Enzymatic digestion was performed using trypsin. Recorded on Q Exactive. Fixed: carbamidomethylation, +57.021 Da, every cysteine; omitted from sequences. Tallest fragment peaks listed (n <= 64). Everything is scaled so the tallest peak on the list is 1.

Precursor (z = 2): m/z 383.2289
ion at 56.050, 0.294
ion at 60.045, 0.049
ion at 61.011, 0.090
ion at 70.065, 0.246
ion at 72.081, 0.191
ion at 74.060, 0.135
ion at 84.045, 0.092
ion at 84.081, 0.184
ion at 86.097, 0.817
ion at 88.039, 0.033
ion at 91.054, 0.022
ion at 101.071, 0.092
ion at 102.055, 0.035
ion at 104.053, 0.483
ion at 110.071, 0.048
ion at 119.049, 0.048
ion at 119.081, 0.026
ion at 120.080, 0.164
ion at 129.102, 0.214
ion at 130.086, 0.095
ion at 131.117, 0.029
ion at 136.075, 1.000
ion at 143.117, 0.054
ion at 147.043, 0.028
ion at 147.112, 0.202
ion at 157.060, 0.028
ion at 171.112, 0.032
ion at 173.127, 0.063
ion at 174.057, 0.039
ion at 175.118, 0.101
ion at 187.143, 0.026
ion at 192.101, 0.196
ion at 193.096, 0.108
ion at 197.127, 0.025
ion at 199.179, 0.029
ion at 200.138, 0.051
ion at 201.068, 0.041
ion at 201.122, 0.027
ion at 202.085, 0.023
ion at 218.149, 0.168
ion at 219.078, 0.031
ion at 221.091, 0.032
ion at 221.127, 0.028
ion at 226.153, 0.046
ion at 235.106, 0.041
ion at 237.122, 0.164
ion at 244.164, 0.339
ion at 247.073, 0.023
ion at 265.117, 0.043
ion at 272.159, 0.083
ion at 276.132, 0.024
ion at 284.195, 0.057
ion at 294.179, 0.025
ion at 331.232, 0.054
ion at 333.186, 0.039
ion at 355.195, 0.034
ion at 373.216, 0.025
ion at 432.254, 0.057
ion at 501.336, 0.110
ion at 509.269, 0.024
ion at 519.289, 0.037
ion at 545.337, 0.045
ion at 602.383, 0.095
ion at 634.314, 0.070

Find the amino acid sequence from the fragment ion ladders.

Since the precursor at m/z 383.2289 has charge 2+, its neutral mass is 764.443 Da.

In the y series, reading runs from the C-terminus and begins at water plus a proton (19.018):
y1 147.112: +128.094 = K
y2 218.149: +71.037 = A
y3 331.232: +113.083 = L/I
y5 501.336: +170.104 = a gap that fits A + V, or G + L/I (order open)
y6 602.383: +101.047 = T
Intact peptide (MH+) less the final y ion: 163.07 = Y

Reading, N- to C-terminus: YT{170.104}LAK (unresolved stretches are given as masses). Each L may be isoleucine.

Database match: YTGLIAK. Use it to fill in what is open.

170.104: GL, 170.106 by calculation
Total: 764.443 Da calculated, 764.443 Da from the precursor.

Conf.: very strong, 99%
Marked peaks:
| m/z | ion |
|---|---|
| 147.112 | y1 |
| 218.149 | y2 |
| 331.232 | y3 |
| 501.336 | y5 |
| 602.383 | y6 |
| 265.117 | b2 |
| 129.102 | y1-18 |
| 130.086 | y1-17 |
| 200.138 | y2-18 |
| 201.122 | y2-17 |
| 237.122 | a2 |
| 272.159 | int(TGL) |
| 284.195 | int(GLI) |
| 74.060 | imm. T |
| 84.081 | imm. K-17 |
| 86.097 | imm. L/I |
| 136.075 | imm. Y |